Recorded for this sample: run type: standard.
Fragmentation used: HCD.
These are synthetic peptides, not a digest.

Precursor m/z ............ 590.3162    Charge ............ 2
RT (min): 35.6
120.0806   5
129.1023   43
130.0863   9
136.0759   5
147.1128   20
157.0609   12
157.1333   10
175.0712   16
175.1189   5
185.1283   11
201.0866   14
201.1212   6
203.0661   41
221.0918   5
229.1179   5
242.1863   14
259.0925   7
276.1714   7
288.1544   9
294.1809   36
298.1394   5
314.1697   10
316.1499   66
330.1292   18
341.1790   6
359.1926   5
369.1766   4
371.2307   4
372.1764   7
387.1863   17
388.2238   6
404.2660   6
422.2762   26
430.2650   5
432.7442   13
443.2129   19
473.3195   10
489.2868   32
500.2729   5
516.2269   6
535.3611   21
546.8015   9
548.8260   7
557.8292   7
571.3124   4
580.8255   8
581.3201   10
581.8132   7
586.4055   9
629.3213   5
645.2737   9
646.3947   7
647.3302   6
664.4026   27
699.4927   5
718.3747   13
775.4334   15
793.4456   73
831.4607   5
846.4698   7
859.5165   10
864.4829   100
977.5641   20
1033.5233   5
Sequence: SDLAEELKFK - 99%
Chemical formula: C53H86N12O18
Theoretical neutral mass: 1178.6183 Da
Error: -0.4 ppm
Observed mass: 1178.618 Da
What each peak is: 120.0806 is immonium F | 129.1023 is y1-H2O+ | 130.0863 is y1-NH3+ | 147.1128 is y1+ | 157.1333 is int(LA-CO) | 175.0712 is a2+ | 185.1283 is int(LA) | 201.0866 is int(AE) | 201.1212 is int(DL-CO) | 203.0661 is b2+ | 229.1179 is int(DL) | 242.1863 is int(LK) | 259.0925 is int(EE) | 276.1714 is y2-H2O+ | 288.1544 is a3+ | 294.1809 is y2+ | 298.1394 is b3-H2O+ | 314.1697 is int(LAE) | 316.1499 is b3+ | 330.1292 is int(AEE) | 359.1926 is a4+ | 369.1766 is b4-H2O+ | 371.2307 is int(ELK) | 372.1764 is int(EEL) | 387.1863 is b4+ | 388.2238 is y6-H2O++ | 404.2660 is y3-H2O+ | 422.2762 is y3+ | 432.7442 is y7++ | 443.2129 is int(LAEE) | 489.2868 is y8++ | 500.2729 is int(EELK) | 516.2269 is b5+ | 535.3611 is y4+ | 546.8015 is y9++ | 645.2737 is b6+ | 646.3947 is y5-H2O+ | 664.4026 is y5+ | 775.4334 is y6-H2O+ | 793.4456 is y6+ | 846.4698 is y7-H2O+ | 864.4829 is y7+ | 977.5641 is y8+ | 1033.5233 is b9+